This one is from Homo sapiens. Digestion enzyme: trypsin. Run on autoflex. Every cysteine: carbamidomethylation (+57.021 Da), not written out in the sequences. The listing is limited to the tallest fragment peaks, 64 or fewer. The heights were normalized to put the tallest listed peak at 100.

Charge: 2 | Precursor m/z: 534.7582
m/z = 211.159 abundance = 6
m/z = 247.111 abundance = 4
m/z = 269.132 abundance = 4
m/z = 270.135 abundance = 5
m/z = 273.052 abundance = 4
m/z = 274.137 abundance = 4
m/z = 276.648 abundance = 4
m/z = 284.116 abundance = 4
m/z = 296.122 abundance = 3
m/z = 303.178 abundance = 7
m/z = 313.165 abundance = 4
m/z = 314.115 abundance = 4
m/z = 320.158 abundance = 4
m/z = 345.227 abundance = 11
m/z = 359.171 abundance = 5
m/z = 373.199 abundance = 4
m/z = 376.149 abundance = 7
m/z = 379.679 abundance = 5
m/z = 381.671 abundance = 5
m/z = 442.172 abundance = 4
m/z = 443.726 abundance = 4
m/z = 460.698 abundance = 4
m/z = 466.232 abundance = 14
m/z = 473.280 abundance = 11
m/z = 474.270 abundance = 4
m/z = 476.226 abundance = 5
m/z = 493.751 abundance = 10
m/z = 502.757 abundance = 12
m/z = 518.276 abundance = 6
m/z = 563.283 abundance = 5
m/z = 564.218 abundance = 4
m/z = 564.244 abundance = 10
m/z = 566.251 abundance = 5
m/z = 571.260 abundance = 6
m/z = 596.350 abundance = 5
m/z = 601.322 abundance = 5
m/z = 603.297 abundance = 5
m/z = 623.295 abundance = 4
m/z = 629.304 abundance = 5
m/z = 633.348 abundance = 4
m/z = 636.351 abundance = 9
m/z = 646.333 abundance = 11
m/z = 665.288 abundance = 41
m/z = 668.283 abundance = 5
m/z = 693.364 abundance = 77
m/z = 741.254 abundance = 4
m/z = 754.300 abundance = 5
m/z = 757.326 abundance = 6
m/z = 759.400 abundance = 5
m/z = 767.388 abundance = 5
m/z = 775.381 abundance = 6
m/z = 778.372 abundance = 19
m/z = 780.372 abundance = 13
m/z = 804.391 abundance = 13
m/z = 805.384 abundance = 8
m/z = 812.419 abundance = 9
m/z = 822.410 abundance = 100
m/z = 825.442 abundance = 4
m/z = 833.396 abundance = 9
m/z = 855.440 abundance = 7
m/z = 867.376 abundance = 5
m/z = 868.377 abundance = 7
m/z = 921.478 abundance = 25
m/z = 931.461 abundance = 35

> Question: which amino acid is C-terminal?
Arginine, symbol R.

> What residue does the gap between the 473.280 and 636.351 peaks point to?
Between the peaks lies a gap of 163.071, matching tyrosine (Y), for which the residue mass is 163.063.

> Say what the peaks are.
[(822.410, "y7"), (693.364, "y6"), (921.478, "y8"), (804.391, "y7-H2O"), (502.757, "parent-CH4SO++"), (345.227, "y3"), (473.280, "y4"), (636.351, "y5"), (805.384, "y7-NH3"), (376.149, "b3"), (247.111, "b2")]

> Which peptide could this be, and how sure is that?
1. M(ox)VEGYQGLR: 99%

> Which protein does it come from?
Plectin (PLEC, Q15149), residues 308 to 316.

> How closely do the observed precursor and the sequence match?
Computed m/z 534.7608, giving -4.8 ppm error.

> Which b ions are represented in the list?
b2 and b3.

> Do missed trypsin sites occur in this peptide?
Zero missed sites.